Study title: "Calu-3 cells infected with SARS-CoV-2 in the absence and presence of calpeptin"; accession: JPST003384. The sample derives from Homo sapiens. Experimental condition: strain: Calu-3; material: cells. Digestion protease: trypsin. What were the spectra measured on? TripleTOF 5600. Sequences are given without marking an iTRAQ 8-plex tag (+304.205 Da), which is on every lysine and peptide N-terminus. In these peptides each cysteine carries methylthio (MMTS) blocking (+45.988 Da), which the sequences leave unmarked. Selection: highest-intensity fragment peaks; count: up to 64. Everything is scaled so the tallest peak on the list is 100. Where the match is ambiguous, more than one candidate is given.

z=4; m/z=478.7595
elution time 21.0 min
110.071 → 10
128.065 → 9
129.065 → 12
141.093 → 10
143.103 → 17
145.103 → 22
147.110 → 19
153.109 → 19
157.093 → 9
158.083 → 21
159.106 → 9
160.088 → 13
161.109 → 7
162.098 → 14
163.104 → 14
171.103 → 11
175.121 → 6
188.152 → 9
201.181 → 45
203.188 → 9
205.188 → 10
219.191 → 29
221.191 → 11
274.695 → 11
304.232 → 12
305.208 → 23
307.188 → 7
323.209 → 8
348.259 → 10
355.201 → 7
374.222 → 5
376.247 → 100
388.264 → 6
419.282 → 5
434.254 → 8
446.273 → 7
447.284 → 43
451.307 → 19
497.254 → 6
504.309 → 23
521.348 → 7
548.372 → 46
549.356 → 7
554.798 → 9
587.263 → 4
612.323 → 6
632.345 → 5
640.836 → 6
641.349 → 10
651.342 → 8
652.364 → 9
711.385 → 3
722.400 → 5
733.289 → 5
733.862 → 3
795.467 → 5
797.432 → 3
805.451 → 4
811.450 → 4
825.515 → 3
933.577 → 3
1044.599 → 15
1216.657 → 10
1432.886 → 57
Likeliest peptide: AAGQGDM(+15.99)RQEPK
Match confidence: 99%
Alternative assignments: -
PTMs: oxidation on M7; Calculated monoisotopic mass: 1911.0094 Da; Backbone bonds with an ion: 7 of 11; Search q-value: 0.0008
Fragment annotation:
ion	m/z
a1+	348.259
b1+	376.247
b2+	447.284
b3+	504.309
y2+	548.372
y6++	554.798
y7++	612.323
y8++	640.836
y8-CH4SO+	1216.657